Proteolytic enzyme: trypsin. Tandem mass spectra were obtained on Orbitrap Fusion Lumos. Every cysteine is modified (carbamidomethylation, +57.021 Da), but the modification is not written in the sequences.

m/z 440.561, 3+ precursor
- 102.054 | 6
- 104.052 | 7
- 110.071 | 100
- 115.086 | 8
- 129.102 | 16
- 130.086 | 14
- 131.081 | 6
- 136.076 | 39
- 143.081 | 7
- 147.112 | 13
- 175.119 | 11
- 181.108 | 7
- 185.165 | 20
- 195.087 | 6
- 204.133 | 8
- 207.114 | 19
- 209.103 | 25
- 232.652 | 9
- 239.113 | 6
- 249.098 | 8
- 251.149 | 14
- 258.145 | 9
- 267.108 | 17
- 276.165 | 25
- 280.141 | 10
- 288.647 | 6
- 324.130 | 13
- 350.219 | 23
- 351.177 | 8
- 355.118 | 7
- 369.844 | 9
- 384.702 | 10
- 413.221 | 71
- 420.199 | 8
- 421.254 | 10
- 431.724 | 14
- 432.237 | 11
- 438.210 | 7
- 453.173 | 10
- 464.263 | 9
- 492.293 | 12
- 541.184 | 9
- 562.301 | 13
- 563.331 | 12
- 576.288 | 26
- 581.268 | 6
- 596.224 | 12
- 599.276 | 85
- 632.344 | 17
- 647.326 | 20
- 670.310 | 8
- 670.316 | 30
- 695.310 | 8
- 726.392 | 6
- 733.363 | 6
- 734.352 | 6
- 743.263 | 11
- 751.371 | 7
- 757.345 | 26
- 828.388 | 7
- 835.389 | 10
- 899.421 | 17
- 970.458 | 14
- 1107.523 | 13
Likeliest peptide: VLHAAASAGEHEK - 99%
Backbone bonds with an ion: 9 of 12
Observed mass: 1318.661 Da
What each peak is: 147.112 is y1, 413.221 is y3, 207.114 is y3++, 599.276 is y5, 670.316 is y6, 757.345 is y7, 828.388 is y8, 899.421 is y9, 970.458 is y10, 1107.523 is y11, 369.844 is y11+++, 350.219 is b3, 421.254 is b4, 492.293 is b5, 563.331 is b6, 129.102 is y1-H2O, 130.086 is y1-NH3, 258.145 is y2-H2O, 581.268 is y5-H2O, 632.344 is b7-H2O, 185.165 is a2, 115.086 is int. AA-CO, 143.081 is int. AA, 181.108 is int. HA-CO, 209.103 is int. HA, 239.113 is int. EH-CO, 249.098 is int. EH-H2O, 251.149 is int. LH, 267.108 is int. EH, 280.141 is int. HAA, 324.130 is int. GEH, 351.177 is int. HAAA, 453.173 is int. GEHE, 102.054 is immonium E, 110.071 is immonium H